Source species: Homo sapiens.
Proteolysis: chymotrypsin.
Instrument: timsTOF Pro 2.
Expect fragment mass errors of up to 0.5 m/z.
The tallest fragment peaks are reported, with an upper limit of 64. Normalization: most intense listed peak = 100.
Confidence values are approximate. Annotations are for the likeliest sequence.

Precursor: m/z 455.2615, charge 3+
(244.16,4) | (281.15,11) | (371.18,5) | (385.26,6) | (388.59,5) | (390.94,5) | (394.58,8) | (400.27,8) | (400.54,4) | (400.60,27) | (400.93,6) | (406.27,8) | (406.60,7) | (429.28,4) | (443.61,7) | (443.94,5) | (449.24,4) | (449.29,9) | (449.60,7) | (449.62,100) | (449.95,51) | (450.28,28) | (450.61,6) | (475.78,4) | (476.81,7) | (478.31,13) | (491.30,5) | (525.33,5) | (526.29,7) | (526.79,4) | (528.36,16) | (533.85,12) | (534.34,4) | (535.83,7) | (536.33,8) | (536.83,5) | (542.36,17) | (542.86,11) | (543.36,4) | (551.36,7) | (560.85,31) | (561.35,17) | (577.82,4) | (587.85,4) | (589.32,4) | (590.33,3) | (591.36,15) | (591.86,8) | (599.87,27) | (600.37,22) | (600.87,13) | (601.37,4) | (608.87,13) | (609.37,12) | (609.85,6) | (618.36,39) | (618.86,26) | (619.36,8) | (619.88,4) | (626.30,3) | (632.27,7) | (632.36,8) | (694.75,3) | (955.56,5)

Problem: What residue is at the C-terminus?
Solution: Residue: phenylalanine (F).

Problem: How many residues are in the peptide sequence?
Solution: Residues: 12.

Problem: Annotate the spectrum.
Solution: 244.16 = b2+ | 281.15 = y2+ | 400.60 = b11+++ | 449.62 = precursor-H2O+++ | 528.36 = b4+ | 542.36 = b10++ | 560.85 = y10++ | 599.87 = b11++ | 609.37 = b5-H2O+ or y11-H2O++ | 618.36 = y11++

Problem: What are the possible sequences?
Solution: KDKRVGTKGLDF
ID confidence: 99%

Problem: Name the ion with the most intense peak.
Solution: m/z: 449.62 | Ion: precursor-H2O+++ | Description: the whole peptide after loss of water

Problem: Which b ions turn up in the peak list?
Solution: b2, b4, b10 and b11.

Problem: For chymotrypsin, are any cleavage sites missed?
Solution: The missed-cleavage count is 1, with no cut after L10.